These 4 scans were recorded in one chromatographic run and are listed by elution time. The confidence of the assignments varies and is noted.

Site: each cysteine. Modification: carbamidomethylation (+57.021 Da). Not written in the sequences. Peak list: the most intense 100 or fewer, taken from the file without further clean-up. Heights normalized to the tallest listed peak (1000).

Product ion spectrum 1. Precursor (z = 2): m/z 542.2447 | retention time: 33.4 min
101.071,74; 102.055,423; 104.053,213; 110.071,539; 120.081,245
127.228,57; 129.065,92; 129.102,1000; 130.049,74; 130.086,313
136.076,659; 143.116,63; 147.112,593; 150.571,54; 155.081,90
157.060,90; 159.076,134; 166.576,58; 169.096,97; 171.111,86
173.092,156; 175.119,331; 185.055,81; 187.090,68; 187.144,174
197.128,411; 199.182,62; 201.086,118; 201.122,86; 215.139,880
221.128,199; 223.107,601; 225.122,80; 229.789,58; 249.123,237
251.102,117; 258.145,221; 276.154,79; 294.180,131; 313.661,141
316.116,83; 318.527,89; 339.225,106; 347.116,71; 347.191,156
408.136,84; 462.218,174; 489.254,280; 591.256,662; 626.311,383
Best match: ELSYEDAEK - very likely, 90%
Annotation:
| m/z | ion |
|---|---|
| 129.102 | y1-H2O |
| 215.139 | a2 |
| 591.256 | y5 |
| 136.076 | imm Y |
| 147.112 | y1 |
| 102.055 | a1 |
| 130.086 | y1-NH3 |
| 258.145 | y2-H2O |
| 462.218 | y4 |
| 347.191 | y3 |
| 408.136 | internal-YED |
| 225.122 | b2-H2O |
| 276.154 | y2 |

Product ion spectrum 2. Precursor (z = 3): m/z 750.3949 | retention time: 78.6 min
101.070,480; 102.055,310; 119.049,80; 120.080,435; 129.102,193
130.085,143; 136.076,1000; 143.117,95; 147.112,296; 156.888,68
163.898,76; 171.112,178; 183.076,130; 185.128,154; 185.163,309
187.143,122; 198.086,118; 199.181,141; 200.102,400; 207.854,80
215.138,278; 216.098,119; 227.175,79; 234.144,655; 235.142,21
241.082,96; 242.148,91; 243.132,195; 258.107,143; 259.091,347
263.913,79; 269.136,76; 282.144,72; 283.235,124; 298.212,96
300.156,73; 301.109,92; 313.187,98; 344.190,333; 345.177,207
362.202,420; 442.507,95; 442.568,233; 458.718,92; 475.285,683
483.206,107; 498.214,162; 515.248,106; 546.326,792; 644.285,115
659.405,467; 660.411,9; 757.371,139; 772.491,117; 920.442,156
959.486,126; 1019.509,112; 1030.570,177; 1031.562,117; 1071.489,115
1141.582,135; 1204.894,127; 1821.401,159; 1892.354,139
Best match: no confident match

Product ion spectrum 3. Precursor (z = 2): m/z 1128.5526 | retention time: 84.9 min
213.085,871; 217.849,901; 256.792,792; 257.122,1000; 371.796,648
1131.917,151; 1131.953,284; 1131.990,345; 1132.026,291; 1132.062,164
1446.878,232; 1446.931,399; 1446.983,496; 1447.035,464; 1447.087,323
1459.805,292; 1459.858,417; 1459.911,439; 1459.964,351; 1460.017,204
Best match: none found

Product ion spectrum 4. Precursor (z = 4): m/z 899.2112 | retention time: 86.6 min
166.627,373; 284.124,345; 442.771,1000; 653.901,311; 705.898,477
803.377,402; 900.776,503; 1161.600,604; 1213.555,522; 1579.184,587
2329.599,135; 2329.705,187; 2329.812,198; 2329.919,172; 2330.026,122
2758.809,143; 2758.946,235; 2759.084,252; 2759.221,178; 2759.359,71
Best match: unknown

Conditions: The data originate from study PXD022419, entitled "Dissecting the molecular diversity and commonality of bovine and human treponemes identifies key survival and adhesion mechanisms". Experimental condition: material: cell pellet. Digestion protease: trypsin. These spectra were measured on Q Exactive.